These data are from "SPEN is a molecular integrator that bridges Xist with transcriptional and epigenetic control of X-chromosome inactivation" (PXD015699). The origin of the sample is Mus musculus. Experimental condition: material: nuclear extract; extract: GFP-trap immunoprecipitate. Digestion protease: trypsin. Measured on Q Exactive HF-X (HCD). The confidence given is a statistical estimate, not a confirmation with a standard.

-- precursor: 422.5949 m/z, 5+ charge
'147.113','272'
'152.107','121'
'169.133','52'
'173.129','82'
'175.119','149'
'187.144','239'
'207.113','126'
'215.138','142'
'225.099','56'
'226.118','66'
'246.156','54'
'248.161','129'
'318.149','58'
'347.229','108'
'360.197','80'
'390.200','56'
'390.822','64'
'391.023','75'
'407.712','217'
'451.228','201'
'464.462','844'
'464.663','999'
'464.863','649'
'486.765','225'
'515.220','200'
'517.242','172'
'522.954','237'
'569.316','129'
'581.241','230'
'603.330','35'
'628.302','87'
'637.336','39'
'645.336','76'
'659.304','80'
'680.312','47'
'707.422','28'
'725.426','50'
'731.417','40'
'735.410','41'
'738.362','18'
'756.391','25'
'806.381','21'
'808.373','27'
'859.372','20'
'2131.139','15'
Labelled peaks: 147.113 is y1+, 515.220 is b4+, 628.302 is b5+, 659.304 is y6+, 756.391 is b6+, 806.381 is y7+
Hits:
* RQDDIKDESSEFSSHSNK	90%
Molecular formula: C85H133N27O36
Calculated mass: 2107.9407 Da
Share of listed intensity explained: 10%
Protein: PAX3- and PAX7-binding protein 1 (Paxbp1, P58501)
Location: 489-506
Species: Mus musculus
Measured neutral mass: 2107.938 Da
Order not fixed by the main ion series: R1-D4, D7-E11, S13-N17